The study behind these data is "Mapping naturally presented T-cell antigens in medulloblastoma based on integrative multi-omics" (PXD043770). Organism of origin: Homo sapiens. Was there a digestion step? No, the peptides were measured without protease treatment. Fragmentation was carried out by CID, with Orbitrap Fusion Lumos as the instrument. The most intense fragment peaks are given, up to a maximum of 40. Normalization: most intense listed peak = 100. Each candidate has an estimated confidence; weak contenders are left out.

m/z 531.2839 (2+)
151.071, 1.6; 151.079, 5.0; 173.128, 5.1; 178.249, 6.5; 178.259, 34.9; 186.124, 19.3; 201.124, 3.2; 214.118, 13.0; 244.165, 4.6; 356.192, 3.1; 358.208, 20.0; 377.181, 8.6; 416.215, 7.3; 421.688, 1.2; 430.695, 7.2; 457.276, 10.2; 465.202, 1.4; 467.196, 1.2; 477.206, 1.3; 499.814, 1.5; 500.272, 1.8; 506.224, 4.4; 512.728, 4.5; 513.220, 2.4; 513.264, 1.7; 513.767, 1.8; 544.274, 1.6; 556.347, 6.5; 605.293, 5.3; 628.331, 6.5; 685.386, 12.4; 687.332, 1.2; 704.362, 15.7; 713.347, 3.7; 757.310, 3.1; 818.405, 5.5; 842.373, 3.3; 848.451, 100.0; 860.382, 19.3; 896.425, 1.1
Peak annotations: 186.124 -> a2 | 214.118 -> b2 | 244.165 -> y2 | 358.208 -> y3 | 377.181 -> b3 | 416.215 -> y7-17(2+) | 457.276 -> y4 | 506.224 -> b4 | 556.347 -> y5 | 605.293 -> b5 | 685.386 -> y6 | 687.332 -> b6-17 | 704.362 -> b6 | 818.405 -> b7 | 848.451 -> y7
Candidates:
* NVYEVVNPK	very strong
Theoretical neutral mass: 1060.5553 Da | Precursor error: -1.9 ppm | Bonds covered: 6 of 8 | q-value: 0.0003 | Protein: Copine-8 (CPNE8, Q86YQ8)